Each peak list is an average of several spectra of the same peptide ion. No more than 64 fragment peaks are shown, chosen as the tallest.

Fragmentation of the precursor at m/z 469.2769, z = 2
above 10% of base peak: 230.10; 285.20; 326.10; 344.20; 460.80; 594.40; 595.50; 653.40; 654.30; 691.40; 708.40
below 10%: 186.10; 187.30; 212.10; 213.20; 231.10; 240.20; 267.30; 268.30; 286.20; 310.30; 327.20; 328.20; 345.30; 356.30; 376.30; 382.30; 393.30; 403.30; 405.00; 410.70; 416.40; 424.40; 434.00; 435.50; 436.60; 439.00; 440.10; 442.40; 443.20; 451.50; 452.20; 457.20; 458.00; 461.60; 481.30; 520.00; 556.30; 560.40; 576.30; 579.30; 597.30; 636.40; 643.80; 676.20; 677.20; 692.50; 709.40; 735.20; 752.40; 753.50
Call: GKVPVINPN
Conf.: high
Modified residues: none; Chemical formula: C42H72N12O12; Theoretical neutral mass: 936.5393 Da; Share of listed intensity explained: 80%; Bond coverage: 6 of 8; Source protein: Modulator of FtsH protease HflC (hflC, P0ABC3); Protein positions: 188-196; Protein's organism: Escherichia coli; Residues whose order the peaks leave open: G1-K2, P8-N9
Explained peaks: 186.10 -> b2 | 212.10 -> y2-H2O | 230.10 -> y2 | 267.30 -> b3-H2O | 285.20 -> b3 | 326.10 -> y3-H2O | 344.20 -> y3 | 382.30 -> b4 | 457.20 -> y4 | 481.30 -> b5 | 556.30 -> y5 | 594.40 -> b6 | 595.50 -> b6+i | 636.40 -> y6-NH3 | 653.40 -> y6 | 654.30 -> y6+i | 691.40 -> b7-NH3 | 692.50 -> b7-NH3+i | 708.40 -> b7 | 709.40 -> b7+i | 752.40 -> y7 | 753.50 -> y7+i

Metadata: The sample is from Escherichia coli. Note that fragmentation was by CID. MS2 resolution: low (0.5 m/z tolerance).